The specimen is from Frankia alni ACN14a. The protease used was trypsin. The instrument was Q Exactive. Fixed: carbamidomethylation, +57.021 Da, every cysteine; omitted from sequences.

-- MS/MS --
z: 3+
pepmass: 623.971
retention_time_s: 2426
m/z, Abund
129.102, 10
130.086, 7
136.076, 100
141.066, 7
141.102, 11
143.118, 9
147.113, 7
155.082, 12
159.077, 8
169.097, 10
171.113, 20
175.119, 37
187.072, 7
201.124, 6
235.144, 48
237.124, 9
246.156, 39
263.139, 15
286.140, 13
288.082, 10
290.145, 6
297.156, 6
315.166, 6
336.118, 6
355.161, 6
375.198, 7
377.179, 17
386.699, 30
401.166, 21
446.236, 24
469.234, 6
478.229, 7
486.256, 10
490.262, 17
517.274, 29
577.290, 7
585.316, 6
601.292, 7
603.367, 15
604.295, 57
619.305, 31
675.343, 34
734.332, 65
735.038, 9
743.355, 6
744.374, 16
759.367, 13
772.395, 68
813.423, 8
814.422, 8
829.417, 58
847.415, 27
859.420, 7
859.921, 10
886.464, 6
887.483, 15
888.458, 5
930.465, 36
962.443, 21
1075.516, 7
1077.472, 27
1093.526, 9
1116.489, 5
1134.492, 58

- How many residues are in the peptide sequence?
  19 amino acid residues.

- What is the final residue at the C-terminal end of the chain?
  Arginine (R).

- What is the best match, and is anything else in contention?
  VYGDGIATYTGPASAAEAR
Probability: 99%

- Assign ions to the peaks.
  136.076	immonium Y
141.066	internal-TG-H2O
141.102	internal-PA-CO
143.118	internal-GI-CO
155.082	internal-GP
159.077	internal-TG
169.097	internal-PA
171.113	internal-GI
175.119	y1
235.144	a2
246.156	y2
263.139	b2
286.140	internal-DGI
336.118	internal-YGD
375.198	y3
386.699	y8 2+
446.236	y4
517.274	y5
675.343	y7
759.367	b8-H2O
772.395	y8
829.417	y9
930.465	y10
1075.516	y11-H2O
1093.526	y11

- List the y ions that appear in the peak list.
  y1, y2, y3, y4, y5, y7, y8, y9, y10 and y11.

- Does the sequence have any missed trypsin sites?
  No missed cleavages.

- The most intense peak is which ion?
  The peak at m/z 136.076 is assigned to immonium Y, which represents the immonium ion of tyrosine.

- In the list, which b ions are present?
  b2.